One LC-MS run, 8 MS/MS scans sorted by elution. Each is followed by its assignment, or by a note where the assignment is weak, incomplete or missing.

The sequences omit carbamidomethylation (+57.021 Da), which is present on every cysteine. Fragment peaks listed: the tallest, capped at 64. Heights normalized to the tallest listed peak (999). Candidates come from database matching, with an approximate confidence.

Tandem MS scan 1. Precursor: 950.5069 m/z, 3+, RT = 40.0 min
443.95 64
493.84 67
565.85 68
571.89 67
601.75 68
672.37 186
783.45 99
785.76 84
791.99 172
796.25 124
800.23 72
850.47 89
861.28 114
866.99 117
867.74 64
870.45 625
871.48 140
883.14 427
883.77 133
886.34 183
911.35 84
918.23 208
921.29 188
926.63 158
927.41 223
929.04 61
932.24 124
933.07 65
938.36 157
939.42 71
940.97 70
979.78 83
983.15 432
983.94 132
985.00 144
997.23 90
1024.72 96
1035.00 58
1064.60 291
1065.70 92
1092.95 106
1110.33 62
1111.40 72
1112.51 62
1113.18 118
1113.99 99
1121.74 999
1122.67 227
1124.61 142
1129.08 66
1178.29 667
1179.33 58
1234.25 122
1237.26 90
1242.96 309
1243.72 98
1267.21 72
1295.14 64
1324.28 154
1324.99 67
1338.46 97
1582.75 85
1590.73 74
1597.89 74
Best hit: SNYEINYIIRPNIEEEAKAELIAR via the M+1 peak (near certain)
Mods: none
Monoisotopic mass: 2847.4767 Da
Source protein: Small ribosomal subunit protein bS6 (rpsF, A0A2T5IIK8)
Position in protein: 2-25
Protein's organism: Trichococcus patagoniensis
Residues the ladder does not order: P11-I13, E14-K18, E20-R24
Explained peaks:
443.95 64 ?
493.84 67 ?
565.85 68 ?
571.89 67 ?
601.75 68 ?
672.37 186 y6
783.45 99 ?
785.76 84 ?
791.99 172 y14^2+
796.25 124 b13^2+
800.23 72 ?
850.47 89 ?
861.28 114 ?
866.99 117 ?
867.74 64 ?
870.45 625 y15^2+
871.48 140 ?
883.14 427 y22^3+
883.77 133 ?
886.34 183 ?
911.35 84 ?
918.23 208 ?
921.29 188 y23^3+
926.63 158 y16^2+
927.41 223 ?
929.04 61 ?
932.24 124 ?
933.07 65 ?
938.36 157 ?
939.42 71 ?
940.97 70 ?
979.78 83 ?
983.15 432 y17^2+
983.94 132 ?
985.00 144 ?
997.23 90 ?
1024.72 96 ?
1035.00 58 ?
1064.60 291 y18^2+
1065.70 92 ?
1092.95 106 ?
1110.33 62 ?
1111.40 72 ?
1112.51 62 ?
1113.18 118 ?
1113.99 99 ?
1121.74 999 y19^2+
1122.67 227 ?
1124.61 142 b19^2+
1129.08 66 ?
1178.29 667 y20^2+
1179.33 58 ?
1234.25 122 ?
1237.26 90 ?
1242.96 309 y21^2+
1243.72 98 ?
1267.21 72 ?
1295.14 64 ?
1324.28 154 y22^2+
1324.99 67 ?
1338.46 97 ?
1582.75 85 y14
1590.73 74 b13
1597.89 74 ?

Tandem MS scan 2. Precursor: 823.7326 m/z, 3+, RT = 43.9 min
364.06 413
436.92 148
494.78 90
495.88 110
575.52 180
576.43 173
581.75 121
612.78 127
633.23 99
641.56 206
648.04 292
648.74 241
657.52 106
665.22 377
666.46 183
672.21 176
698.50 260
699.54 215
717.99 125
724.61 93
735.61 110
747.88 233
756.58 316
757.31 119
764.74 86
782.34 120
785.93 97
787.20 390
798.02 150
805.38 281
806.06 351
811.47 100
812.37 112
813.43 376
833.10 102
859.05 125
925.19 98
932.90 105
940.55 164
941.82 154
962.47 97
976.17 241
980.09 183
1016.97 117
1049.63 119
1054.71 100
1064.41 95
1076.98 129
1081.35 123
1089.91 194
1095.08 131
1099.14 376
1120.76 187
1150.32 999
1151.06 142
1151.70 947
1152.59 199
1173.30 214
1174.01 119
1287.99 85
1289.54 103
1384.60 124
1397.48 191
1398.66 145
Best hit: SNDRGFGFVTVDPN[+0.9840]ESDLFVPR (toss-up); or SNDRGFGFVTVDPNESDLFVPR via the M+1 peak (long shot); or SN[+0.9840]DRGFGFVTVDPNESDLFVPR (long shot)
Explained peaks (first sequence):
364.06 413 ?
436.92 148 ?
494.78 90 ?
495.88 110 ?
575.52 180 ?
576.43 173 ?
581.75 121 ?
612.78 127 ?
633.23 99 ?
641.56 206 ?
648.04 292 ?
648.74 241 b12^2+
657.52 106 ?
665.22 377 ?
666.46 183 ?
672.21 176 ?
698.50 260 ?
699.54 215 ?
717.99 125 ?
724.61 93 ?
735.61 110 ?
747.88 233 ?
756.58 316 ?
757.31 119 ?
764.74 86 ?
782.34 120 ?
785.93 97 ?
787.20 390 ?
798.02 150 ?
805.38 281 ?
806.06 351 ?
811.47 100 ?
812.37 112 ?
813.43 376 ?
833.10 102 ?
859.05 125 ?
925.19 98 ?
932.90 105 ?
940.55 164 ?
941.82 154 ?
962.47 97 y8
976.17 241 ?
980.09 183 ?
1016.97 117 ?
1049.63 119 ?
1054.71 100 ?
1064.41 95 b10-NH3
1076.98 129 y19^2+
1081.35 123 b10
1089.91 194 ?
1095.08 131 ?
1099.14 376 ?
1120.76 187 ?
1150.32 999 ?
1151.06 142 ?
1151.70 947 ?
1152.59 199 ?
1173.30 214 ?
1174.01 119 ?
1287.99 85 ?
1289.54 103 y11
1384.60 124 ?
1397.48 191 ?
1398.66 145 ?

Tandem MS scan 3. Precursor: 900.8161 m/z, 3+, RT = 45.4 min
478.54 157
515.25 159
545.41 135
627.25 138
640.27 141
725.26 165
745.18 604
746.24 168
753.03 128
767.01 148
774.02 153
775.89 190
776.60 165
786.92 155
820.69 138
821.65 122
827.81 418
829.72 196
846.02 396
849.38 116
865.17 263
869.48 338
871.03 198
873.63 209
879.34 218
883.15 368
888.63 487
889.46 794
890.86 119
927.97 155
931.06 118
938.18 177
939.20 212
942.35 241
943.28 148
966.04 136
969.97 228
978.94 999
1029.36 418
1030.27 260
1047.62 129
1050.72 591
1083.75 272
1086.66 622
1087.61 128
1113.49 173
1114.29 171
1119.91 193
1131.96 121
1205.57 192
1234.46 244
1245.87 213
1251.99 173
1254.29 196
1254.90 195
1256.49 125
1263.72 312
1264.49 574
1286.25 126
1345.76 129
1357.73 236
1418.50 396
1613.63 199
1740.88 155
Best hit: AVVELAGIADITS[+27.9949]KSLGSNTPINM[+15.9949]VR (long shot); or AVVELAGIADITSKS[+27.9949]LGSNTPINM[+15.9949]VR (long shot); or AVVELAGIADIT[+27.9949]SKSLGSNTPINM[+15.9949]VR (long shot)
Explained peaks (first sequence):
478.54 157 ?
515.25 159 ?
545.41 135 ?
627.25 138 ?
640.27 141 b7
725.26 165 a8
745.18 604 y6
746.24 168 y6 M+1
753.03 128 b8
767.01 148 ?
774.02 153 y14^2+
775.89 190 ?
776.60 165 ?
786.92 155 ?
820.69 138 ?
821.65 122 ?
827.81 418 b17^2+
829.72 196 ?
846.02 396 y7
849.38 116 ?
865.17 263 ?
869.48 338 ?
871.03 198 b18^2+
873.63 209 ?
879.34 218 ?
883.15 368 ?
888.63 487 ?
889.46 794 ?
890.86 119 ?
927.97 155 b19^2+
931.06 118 ?
938.18 177 ?
939.20 212 b10
942.35 241 ?
943.28 148 ?
966.04 136 ?
969.97 228 ?
978.94 999 b20^2+
1029.36 418 ?
1030.27 260 ?
1047.62 129 ?
1050.72 591 ?
1083.75 272 b22^2+
1086.66 622 ?
1087.61 128 ?
1113.49 173 ?
1114.29 171 ?
1119.91 193 ?
1131.96 121 ?
1205.57 192 ?
1234.46 244 ?
1245.87 213 ?
1251.99 173 ?
1254.29 196 ?
1254.90 195 ?
1256.49 125 ?
1263.72 312 b25^2+
1264.49 574 ?
1286.25 126 ?
1345.76 129 ?
1357.73 236 ?
1418.50 396 ?
1613.63 199 ?
1740.88 155 b18

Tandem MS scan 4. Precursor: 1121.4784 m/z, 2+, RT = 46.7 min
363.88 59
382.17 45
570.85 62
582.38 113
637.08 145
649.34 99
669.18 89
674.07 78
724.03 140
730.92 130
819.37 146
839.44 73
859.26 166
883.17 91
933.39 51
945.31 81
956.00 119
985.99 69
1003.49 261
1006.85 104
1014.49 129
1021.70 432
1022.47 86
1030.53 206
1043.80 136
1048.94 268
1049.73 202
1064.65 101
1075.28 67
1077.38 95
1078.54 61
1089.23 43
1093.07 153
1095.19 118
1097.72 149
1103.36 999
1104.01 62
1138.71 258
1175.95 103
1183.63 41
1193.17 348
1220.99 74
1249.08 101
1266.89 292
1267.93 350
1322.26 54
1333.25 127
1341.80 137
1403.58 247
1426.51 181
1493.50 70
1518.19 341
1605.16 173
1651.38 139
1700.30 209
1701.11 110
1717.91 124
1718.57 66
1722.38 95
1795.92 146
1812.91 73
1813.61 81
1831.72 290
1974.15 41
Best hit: M[+15.9949]GGS[+27.9949]GNGGSGNTGDPLDSILNDY (likely); or M[+15.9949]GGSGNGGS[+27.9949]GNTGDPLDSILNDY (long shot)
Source protein: PTS system mannose-specific IIC component (C8U37_10882, A0A2T5IL07)
Position in protein: 244-266
Protein's organism: Trichococcus patagoniensis
Explained peaks (first sequence):
363.88 59 ?
382.17 45 ?
570.85 62 ?
582.38 113 ?
637.08 145 y5
649.34 99 ?
669.18 89 ?
674.07 78 ?
724.03 140 y6
730.92 130 b9-H2O
819.37 146 ?
839.44 73 ?
859.26 166 ?
883.17 91 ?
933.39 51 ?
945.31 81 ?
956.00 119 ?
985.99 69 ?
1003.49 261 ?
1006.85 104 ?
1014.49 129 ?
1021.70 432 ?
1022.47 86 ?
1030.53 206 ?
1043.80 136 ?
1048.94 268 ?
1049.73 202 ?
1064.65 101 ?
1075.28 67 ?
1077.38 95 ?
1078.54 61 ?
1089.23 43 ?
1093.07 153 ?
1095.19 118 ?
1097.72 149 ?
1103.36 999 ?
1104.01 62 ?
1138.71 258 ?
1175.95 103 ?
1183.63 41 ?
1193.17 348 b14
1220.99 74 ?
1249.08 101 ?
1266.89 292 ?
1267.93 350 ?
1322.26 54 y12
1333.25 127 ?
1341.80 137 ?
1403.58 247 b16
1426.51 181 ?
1493.50 70 y14
1518.19 341 b17
1605.16 173 b18
1651.38 139 ?
1700.30 209 ?
1701.11 110 ?
1717.91 124 ?
1718.57 66 b19
1722.38 95 ?
1795.92 146 ?
1812.91 73 ?
1813.61 81 b20-H2O
1831.72 290 b20
1974.15 41 ?

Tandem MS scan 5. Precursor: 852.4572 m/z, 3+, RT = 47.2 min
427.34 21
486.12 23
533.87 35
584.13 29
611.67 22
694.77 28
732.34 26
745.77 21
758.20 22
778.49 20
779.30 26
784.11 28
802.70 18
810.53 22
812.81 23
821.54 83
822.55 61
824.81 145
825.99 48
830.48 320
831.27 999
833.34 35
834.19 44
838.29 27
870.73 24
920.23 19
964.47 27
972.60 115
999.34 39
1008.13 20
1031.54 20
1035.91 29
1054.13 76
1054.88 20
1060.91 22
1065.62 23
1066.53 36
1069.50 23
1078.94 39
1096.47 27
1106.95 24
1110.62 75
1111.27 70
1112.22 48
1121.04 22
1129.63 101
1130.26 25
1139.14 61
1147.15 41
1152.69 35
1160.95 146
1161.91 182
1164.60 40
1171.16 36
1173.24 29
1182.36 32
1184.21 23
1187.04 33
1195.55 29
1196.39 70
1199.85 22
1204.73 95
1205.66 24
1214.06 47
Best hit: M[+15.9949]RLNIILECVETGERLYLTSK via the M+1 peak (near certain)
Mods: oxidation on M1
Monoisotopic mass: 2553.3295 Da
Source protein: Large ribosomal subunit protein bL33 (rpmG, A0A2T5IQ46)
Position in protein: 1-21
Protein's organism: Trichococcus patagoniensis
Residues the ladder does not order: M1-E8, C9-T12, G13-L16, Y17-L18, S20-K21
Explained peaks:
427.34 21 ?
486.12 23 ?
533.87 35 ?
584.13 29 ?
611.67 22 ?
694.77 28 ?
732.34 26 ?
745.77 21 ?
758.20 22 ?
778.49 20 y13^2+
779.30 26 ?
784.11 28 ?
802.70 18 ?
810.53 22 ?
812.81 23 ?
821.54 83 ?
822.55 61 ?
824.81 145 ?
825.99 48 ?
830.48 320 ?
831.27 999 ?
833.34 35 ?
834.19 44 ?
838.29 27 ?
870.73 24 ?
920.23 19 ?
964.47 27 ?
972.60 115 b16^2+
999.34 39 ?
1008.13 20 ?
1031.54 20 ?
1035.91 29 ?
1054.13 76 ?
1054.88 20 ?
1060.91 22 ?
1065.62 23 ?
1066.53 36 y9
1069.50 23 ?
1078.94 39 ?
1096.47 27 ?
1106.95 24 ?
1110.62 75 b18^2+
1111.27 70 ?
1112.22 48 ?
1121.04 22 ?
1129.63 101 ?
1130.26 25 ?
1139.14 61 ?
1147.15 41 ?
1152.69 35 ?
1160.95 146 b19^2+
1161.91 182 ?
1164.60 40 ?
1171.16 36 ?
1173.24 29 ?
1182.36 32 ?
1184.21 23 ?
1187.04 33 ?
1195.55 29 ?
1196.39 70 ?
1199.85 22 ?
1204.73 95 ?
1205.66 24 ?
1214.06 47 ?

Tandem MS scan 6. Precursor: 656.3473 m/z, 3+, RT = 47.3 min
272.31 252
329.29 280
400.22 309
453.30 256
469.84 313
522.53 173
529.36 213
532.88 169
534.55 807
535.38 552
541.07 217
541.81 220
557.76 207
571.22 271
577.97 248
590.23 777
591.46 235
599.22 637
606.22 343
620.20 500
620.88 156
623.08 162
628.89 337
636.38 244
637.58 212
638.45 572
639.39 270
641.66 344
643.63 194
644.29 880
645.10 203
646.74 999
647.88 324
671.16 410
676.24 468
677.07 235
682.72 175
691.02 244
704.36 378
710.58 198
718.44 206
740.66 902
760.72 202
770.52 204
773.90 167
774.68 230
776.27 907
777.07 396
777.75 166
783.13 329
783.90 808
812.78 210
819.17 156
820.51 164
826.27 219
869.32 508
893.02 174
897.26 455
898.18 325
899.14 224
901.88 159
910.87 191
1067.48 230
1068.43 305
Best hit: MKAINLPEPFFFEAGPR via the M+3 peak (near certain)
Mods: none
Monoisotopic mass: 1963.0026 Da
Source protein: Carboxylesterase (C8U37_105170, A0A2T5IN70)
Position in protein: 1-17
Protein's organism: Trichococcus patagoniensis
Residues the ladder does not order: M1-I4, N5-L6, P9-F10, A14-R17
Explained peaks:
272.31 252 ?
329.29 280 ?
400.22 309 y4
453.30 256 ?
469.84 313 ?
522.53 173 ?
529.36 213 y5
532.88 169 ?
534.55 807 y9^2+
535.38 552 ?
541.07 217 b5-NH3
541.81 220 ?
557.76 207 ?
571.22 271 b10^2+
577.97 248 ?
590.23 777 ?
591.46 235 ?
599.22 637 y10^2+
606.22 343 ?
620.20 500 ?
620.88 156 ?
623.08 162 ?
628.89 337 ?
636.38 244 ?
637.58 212 ?
638.45 572 ?
639.39 270 ?
641.66 344 ?
643.63 194 ?
644.29 880 ?
645.10 203 ?
646.74 999 ?
647.88 324 ?
671.16 410 b6
676.24 468 y6
677.07 235 y6 M+1
682.72 175 ?
691.02 244 ?
704.36 378 ?
710.58 198 ?
718.44 206 b12^2+
740.66 902 ?
760.72 202 y13^2+
770.52 204 ?
773.90 167 b13-H2O^2+
774.68 230 ?
776.27 907 ?
777.07 396 ?
777.75 166 ?
783.13 329 b13^2+
783.90 808 ?
812.78 210 ?
819.17 156 ?
820.51 164 ?
826.27 219 ?
869.32 508 ?
893.02 174 ?
897.26 455 b8
898.18 325 b8 M+1
899.14 224 ?
901.88 159 ?
910.87 191 ?
1067.48 230 y9
1068.43 305 ?

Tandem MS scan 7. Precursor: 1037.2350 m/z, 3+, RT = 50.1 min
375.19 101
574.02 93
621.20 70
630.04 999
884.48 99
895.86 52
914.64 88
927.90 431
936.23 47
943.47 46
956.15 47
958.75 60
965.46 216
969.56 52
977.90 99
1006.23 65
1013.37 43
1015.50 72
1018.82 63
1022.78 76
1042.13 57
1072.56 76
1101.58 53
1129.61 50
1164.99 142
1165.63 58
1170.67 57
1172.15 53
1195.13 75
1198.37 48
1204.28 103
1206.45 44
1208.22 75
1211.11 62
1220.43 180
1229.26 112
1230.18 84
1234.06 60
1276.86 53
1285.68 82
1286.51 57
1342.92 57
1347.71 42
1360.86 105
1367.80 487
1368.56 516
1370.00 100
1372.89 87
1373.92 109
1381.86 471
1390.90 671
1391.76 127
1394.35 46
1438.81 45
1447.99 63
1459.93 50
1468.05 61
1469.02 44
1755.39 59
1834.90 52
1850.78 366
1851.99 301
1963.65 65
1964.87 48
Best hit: SQLPLIEAITQGQ[+0.9840]LRSDIPTFRPGDTVR (likely); or SQLPLIEAITQ[+0.9840]GQLRSDIPTFRPGDTVR (long shot); or SQLPLIEAITQGQLRSDIPTFRPGDTVR via the M+1 peak (long shot)
Source protein: Large ribosomal subunit protein bL19 (rplS, A0A2T5IAE0)
Position in protein: 2-29
Protein's organism: Trichococcus patagoniensis
Explained peaks (first sequence):
375.19 101 y3
574.02 93 ?
621.20 70 ?
630.04 999 y11^2+
884.48 99 ?
895.86 52 ?
914.64 88 ?
927.90 431 y25^3+
936.23 47 ?
943.47 46 ?
956.15 47 ?
958.75 60 y17^2+
965.46 216 b9
969.56 52 ?
977.90 99 ?
1006.23 65 ?
1013.37 43 ?
1015.50 72 ?
1018.82 63 ?
1022.78 76 ?
1042.13 57 ?
1072.56 76 ?
1101.58 53 ?
1129.61 50 y20^2+
1164.99 142 y21^2+
1165.63 58 ?
1170.67 57 ?
1172.15 53 ?
1195.13 75 ?
1198.37 48 ?
1204.28 103 ?
1206.45 44 ?
1208.22 75 ?
1211.11 62 ?
1220.43 180 ?
1229.26 112 ?
1230.18 84 ?
1234.06 60 ?
1276.86 53 ?
1285.68 82 ?
1286.51 57 ?
1342.92 57 y24^2+
1347.71 42 ?
1360.86 105 ?
1367.80 487 ?
1368.56 516 b25^2+
1370.00 100 ?
1372.89 87 ?
1373.92 109 y12
1381.86 471 ?
1390.90 671 y25^2+
1391.76 127 ?
1394.35 46 ?
1438.81 45 y26-H2O^2+
1447.99 63 y26^2+
1459.93 50 ?
1468.05 61 ?
1469.02 44 ?
1755.39 59 ?
1834.90 52 b17-NH3
1850.78 366 ?
1851.99 301 ?
1963.65 65 ?
1964.87 48 ?

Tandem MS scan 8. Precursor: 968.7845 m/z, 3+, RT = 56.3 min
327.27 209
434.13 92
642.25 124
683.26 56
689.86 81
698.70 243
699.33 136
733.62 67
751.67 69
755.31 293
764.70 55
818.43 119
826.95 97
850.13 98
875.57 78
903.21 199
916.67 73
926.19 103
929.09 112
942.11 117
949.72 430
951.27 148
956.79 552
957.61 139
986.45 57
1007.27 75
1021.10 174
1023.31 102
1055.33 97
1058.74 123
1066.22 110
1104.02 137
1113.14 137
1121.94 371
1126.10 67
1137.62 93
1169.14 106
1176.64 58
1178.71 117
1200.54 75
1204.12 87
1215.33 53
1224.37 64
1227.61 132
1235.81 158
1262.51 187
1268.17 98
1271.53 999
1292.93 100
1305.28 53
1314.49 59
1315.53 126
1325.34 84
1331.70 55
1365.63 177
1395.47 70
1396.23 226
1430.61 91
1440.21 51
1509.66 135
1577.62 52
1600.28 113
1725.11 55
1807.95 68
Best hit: FM[+31.9898]EQMGWVNLGAILQM[+15.9949]SEEEVASTR (long shot); or FMEQM[+31.9898]GWVNLGAILQM[+15.9949]SEEEVASTR (long shot)
Explained peaks (first sequence):
327.27 209 ?
434.13 92 y4
642.25 124 ?
683.26 56 ?
689.86 81 ?
698.70 243 b12^2+ or y12^2+
699.33 136 ?
733.62 67 ?
751.67 69 ?
755.31 293 b13^2+ or y13^2+
764.70 55 ?
818.43 119 ?
826.95 97 ?
850.13 98 ?
875.57 78 y16^2+
903.21 199 ?
916.67 73 ?
926.19 103 ?
929.09 112 ?
942.11 117 b7
949.72 430 b16^2+
951.27 148 ?
956.79 552 ?
957.61 139 ?
986.45 57 ?
1007.27 75 y9
1021.10 174 ?
1023.31 102 b8-H2O
1055.33 97 ?
1058.74 123 ?
1066.22 110 y19-H2O^2+
1104.02 137 y20^2+
1113.14 137 b19-H2O^2+
1121.94 371 b19^2+
1126.10 67 ?
1137.62 93 ?
1169.14 106 y21^2+
1176.64 58 ?
1178.71 117 ?
1200.54 75 ?
1204.12 87 ?
1215.33 53 ?
1224.37 64 ?
1227.61 132 ?
1235.81 158 ?
1262.51 187 b22-H2O^2+
1268.17 98 ?
1271.53 999 b22^2+
1292.93 100 ?
1305.28 53 ?
1314.49 59 ?
1315.53 126 b23^2+
1325.34 84 b11
1331.70 55 ?
1365.63 177 b24^2+
1395.47 70 y12
1396.23 226 ?
1430.61 91 ?
1440.21 51 ?
1509.66 135 b13
1577.62 52 ?
1600.28 113 ?
1725.11 55 ?
1807.95 68 ?

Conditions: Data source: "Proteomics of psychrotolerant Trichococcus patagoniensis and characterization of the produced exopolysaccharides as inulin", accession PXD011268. The sample originates from Trichococcus patagoniensis. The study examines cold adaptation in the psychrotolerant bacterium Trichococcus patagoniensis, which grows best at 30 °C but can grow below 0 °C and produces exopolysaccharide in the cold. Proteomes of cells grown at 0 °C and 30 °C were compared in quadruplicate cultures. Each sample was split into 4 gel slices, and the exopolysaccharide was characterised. Recorded for this sample: strain: DSM 18806T; material: cells; treatment: growth at 0 °C; extract: French press lysate, in-gel tryptic digest; fraction: gel slice d. Digest: trypsin. Instrument: LTQ Orbitrap, CID. Fragment m/z values are accurate only to about 0.5.